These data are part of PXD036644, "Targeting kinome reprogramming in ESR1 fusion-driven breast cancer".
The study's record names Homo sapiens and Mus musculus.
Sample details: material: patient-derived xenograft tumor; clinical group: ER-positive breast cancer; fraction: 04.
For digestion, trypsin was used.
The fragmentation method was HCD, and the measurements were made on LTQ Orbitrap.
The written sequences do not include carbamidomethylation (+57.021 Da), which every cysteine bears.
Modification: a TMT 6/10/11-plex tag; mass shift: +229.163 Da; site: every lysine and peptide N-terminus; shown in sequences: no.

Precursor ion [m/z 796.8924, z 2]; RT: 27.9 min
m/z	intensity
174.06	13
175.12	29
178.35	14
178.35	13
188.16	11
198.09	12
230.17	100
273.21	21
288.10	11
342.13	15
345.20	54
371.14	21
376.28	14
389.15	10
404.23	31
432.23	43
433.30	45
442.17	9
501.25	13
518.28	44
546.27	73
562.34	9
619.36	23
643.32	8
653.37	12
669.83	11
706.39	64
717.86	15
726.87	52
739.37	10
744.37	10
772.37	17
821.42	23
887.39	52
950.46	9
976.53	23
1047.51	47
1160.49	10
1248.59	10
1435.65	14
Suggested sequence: DSNPEDSGEGK
Posterior probability: 0.99
Formula: C59[13C]8H107N15[15N]2O27
Monoisotopic mass: 1591.7731 Da
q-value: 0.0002
From protein: Ankyrin repeat and MYND domain-containing protein 2 (ANKMY2, Q8IV38)
Position in protein: 406-416
Organism: Homo sapiens
Precursor neutral mass: 1591.770 Da
Stretches of unproven order: none
Assignments:
* 230.17 = tag ion
* 342.13 = PED internal
* 345.20 = b1
* 376.28 = y1
* 404.23 = a2
* 432.23 = b2
* 433.30 = y2
* 518.28 = a3
* 546.27 = b3
* 562.34 = y3
* 619.36 = y4
* 643.32 = b4
* 706.39 = y5
* 744.37 = a5
* 772.37 = b5
* 821.42 = y6
* 887.39 = b6
* 950.46 = y7
* 1047.51 = y8
* 1160.49 = b9
* 1248.59 = y10